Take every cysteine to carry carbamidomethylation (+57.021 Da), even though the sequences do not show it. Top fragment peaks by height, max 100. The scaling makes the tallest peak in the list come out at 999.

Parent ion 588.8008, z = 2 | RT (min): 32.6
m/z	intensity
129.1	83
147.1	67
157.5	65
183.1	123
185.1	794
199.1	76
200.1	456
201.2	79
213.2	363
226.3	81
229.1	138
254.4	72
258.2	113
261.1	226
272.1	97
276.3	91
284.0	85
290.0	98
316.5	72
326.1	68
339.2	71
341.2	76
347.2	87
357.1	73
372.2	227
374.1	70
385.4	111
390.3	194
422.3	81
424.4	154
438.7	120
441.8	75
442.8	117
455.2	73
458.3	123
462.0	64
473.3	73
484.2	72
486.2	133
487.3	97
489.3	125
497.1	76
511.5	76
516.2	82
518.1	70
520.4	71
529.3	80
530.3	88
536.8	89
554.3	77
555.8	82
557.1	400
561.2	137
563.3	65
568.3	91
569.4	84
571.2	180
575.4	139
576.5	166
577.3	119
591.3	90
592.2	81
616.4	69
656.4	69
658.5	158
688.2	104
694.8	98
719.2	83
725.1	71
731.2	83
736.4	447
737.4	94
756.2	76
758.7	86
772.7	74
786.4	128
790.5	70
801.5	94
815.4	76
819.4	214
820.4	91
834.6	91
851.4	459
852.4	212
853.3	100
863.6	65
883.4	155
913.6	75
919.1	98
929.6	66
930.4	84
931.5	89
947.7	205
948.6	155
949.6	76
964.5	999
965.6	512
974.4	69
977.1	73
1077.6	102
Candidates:
* VILDCSVENK (99%)
Formula: C49H85N13O18S
Share of listed intensity explained: 36%
Bonds covered: 9 of 9
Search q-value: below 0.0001
Precursor neutral mass: 1175.587 Da
Annotation:
  964.5 y8
  185.1 a2
  965.6 y8 isotope
  851.4 y7
  736.4 y6
  213.2 b2
  372.2 y3-H2O
  261.1 y2
  852.4 y7 isotope
  390.3 y3
  576.5 y5
  489.3 y4
  1077.6 y9
  737.4 y6 isotope
  147.1 y1

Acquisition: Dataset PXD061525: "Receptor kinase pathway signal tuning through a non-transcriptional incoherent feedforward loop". The analysed material came from Arabidopsis thaliana. The sample: treatment: CLE45 peptide; material: roots; dose: 20 nM; time: 3 h treatment; extract: anti-GFP immunoprecipitate, gel lane 15-250 kDa. The proteins had been digested by trypsin. Measured on Orbitrap Fusion. Fragment tolerance: 0.5 m/z.